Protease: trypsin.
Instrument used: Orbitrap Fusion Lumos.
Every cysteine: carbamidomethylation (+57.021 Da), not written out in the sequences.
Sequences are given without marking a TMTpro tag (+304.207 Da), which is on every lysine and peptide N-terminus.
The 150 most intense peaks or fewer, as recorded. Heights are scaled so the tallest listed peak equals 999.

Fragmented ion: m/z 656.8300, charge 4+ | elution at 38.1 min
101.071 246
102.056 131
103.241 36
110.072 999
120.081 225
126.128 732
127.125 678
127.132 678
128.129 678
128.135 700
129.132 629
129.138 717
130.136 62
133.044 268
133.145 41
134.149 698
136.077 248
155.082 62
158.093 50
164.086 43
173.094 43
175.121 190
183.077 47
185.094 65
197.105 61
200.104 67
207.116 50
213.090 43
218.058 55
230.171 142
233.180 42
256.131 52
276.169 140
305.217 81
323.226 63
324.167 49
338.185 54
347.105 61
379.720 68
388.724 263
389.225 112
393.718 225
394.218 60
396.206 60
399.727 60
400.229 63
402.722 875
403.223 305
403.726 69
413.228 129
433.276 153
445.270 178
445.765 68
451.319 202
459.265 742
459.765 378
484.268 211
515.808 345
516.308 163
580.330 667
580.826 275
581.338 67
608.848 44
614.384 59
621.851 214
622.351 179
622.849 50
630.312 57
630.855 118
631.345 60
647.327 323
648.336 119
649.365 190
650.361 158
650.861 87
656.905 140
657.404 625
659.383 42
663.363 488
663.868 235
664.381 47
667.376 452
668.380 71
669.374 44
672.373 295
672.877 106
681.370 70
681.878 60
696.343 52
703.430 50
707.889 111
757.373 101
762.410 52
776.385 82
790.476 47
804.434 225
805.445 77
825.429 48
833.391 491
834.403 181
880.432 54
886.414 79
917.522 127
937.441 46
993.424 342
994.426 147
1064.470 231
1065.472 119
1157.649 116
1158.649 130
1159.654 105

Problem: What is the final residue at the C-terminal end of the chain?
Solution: Arginine, R.

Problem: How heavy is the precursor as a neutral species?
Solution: Applying (m/z − 1.00728) × 4 yields 2623.291 Da.

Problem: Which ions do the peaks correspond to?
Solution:
110.072  imm(H)
402.722  b4(2+)
459.265  b5(2+)
126.128  reporter ion
129.138  reporter ion
128.135  reporter ion
134.149  reporter ion
127.125  reporter ion
127.132  reporter ion
128.129  reporter ion
580.330  b2
129.132  reporter ion
833.391  y7
667.376  b3
459.765  b5(2+) iso1
515.808  b6(2+)
993.424  y8
647.327  y5
403.223  b4(2+) iso1
672.373  b9-18(2+)
133.044  imm(C(cam))
136.077  imm(Y)
101.071  imm(Q)
1064.470  y9
120.081  imm(F)
804.434  b4
393.718  b4-18(2+)
621.851  b8-18(2+)
484.268  y4
175.121  y1
649.365  b3-18
622.351  b8-18(2+) iso1
516.308  b6(2+) iso1
650.361  b3-17
433.276  b1
994.426  y8 iso1
276.169  y2
102.056  imm(E)
413.228  y3
917.522  b5
648.336  y5 iso1
1065.472  y9 iso1
630.855  b8(2+)
707.889  b10-18(2+)
672.877  b9-18(2+) iso1
776.385  y6
305.217  whole tag
668.380  b3 iso1
681.370  b9(2+)
403.726  b4(2+) iso2
200.104  internal-AQ
581.338  b2 iso1
130.136  reporter ion
155.082  internal-TA-18
347.105  internal-CGE
394.218  b4-18(2+) iso1
396.206  y3-17
630.312  y5-17
338.185  internal-SHL
207.116  y3(2+)
158.093  y1-17
622.849  b8-18(2+) iso2
324.167  y5(2+)
173.094  internal-TA
133.145  reporter ion

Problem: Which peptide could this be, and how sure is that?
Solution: QFSHLIETTAQACGEYAHTR (high)

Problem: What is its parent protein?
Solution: Small ribosomal subunit protein uS2m (Mrps2, Q924T2), residues 147 to 166.